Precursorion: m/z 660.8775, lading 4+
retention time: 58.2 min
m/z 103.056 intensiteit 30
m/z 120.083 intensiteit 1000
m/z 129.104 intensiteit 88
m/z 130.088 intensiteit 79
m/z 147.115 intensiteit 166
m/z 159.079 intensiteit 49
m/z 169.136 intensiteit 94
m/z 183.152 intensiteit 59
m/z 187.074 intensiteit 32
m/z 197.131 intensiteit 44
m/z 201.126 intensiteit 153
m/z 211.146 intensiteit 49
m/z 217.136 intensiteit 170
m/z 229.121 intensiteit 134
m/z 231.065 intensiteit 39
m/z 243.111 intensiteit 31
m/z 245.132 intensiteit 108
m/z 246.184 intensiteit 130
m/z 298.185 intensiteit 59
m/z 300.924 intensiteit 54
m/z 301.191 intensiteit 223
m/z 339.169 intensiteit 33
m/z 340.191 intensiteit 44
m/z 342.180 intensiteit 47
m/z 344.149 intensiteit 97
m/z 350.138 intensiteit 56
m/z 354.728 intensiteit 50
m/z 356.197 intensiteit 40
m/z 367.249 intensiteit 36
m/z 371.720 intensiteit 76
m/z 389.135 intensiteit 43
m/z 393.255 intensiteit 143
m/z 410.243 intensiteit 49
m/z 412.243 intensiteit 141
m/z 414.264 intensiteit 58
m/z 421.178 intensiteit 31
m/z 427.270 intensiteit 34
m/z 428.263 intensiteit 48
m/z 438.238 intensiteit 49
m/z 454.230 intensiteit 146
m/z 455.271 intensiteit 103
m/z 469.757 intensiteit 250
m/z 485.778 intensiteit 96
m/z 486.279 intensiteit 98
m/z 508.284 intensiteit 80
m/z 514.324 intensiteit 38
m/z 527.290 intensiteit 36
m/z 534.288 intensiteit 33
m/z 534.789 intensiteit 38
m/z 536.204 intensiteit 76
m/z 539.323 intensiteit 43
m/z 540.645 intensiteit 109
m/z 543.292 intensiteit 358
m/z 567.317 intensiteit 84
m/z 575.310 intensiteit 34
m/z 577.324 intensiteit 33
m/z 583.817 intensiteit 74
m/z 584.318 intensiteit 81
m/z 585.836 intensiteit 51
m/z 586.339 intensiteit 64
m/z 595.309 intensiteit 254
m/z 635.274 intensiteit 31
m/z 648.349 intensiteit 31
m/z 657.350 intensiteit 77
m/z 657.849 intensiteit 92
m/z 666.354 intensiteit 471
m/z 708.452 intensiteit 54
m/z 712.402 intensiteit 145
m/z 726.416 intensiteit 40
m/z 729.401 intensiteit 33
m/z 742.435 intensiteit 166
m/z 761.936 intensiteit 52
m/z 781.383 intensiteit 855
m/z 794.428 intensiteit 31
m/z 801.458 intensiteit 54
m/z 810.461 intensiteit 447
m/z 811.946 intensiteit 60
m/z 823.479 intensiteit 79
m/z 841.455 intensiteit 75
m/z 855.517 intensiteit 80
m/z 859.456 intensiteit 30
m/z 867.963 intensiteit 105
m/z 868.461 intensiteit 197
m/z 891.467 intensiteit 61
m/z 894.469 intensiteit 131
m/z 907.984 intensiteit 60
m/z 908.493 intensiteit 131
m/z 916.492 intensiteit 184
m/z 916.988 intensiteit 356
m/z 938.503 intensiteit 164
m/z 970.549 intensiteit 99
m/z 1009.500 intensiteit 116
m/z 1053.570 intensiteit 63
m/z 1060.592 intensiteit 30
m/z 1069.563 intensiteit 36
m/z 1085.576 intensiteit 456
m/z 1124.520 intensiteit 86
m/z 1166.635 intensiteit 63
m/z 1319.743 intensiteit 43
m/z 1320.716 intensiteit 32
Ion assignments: y1 = 147.115 | y3 = 301.191 | y8 = 916.492 | y9 = 1053.570 | y9²⁺ = 527.290 | y10 = 1166.635 | y10²⁺ = 583.817 | y13²⁺ = 712.402 | y14²⁺ = 761.936 | y14³⁺ = 508.284 | y15²⁺ = 810.461 | y15³⁺ = 540.645 | y20³⁺ = 729.401 | b4 = 342.180 | b5 = 455.271 | b8 = 794.428 | b9 = 908.493 | y1-NH3 = 130.088 | y5-NH3 = 543.292 | y10-NH3²⁺ = 575.310 | y15-H2O²⁺ = 801.458 | b5-NH3 = 438.238 | b9-NH3 = 891.467 | a2 = 129.104 | a5 = 427.270 | int(GNA) = 243.111 | int(PLE) = 340.191 | int(GNAL) = 356.197 | int(PLENI) = 567.317 | y10²⁺ 13C = 584.318
Assignment: VGNALPLENIPVGTVIHNIEMKPGK
How sure: high, 99%
Modifications: none; Formula: C118H198N32O34S; Matched intensity: 27%; Bonds covered: 12 of 24; Measured neutral mass: 2639.481 Da; Order taken from the database: V1-A4, P6-E8, G13-V15, N18-K22, P23-G24

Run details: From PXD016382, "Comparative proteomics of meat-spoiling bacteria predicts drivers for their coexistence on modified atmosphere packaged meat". Sample details: material: bacterial cells; medium: meat simulation medium; time: exponential growth phase. For digestion, trypsin was used. Spectra from Q Exactive HF-X, fragmentation method HCD.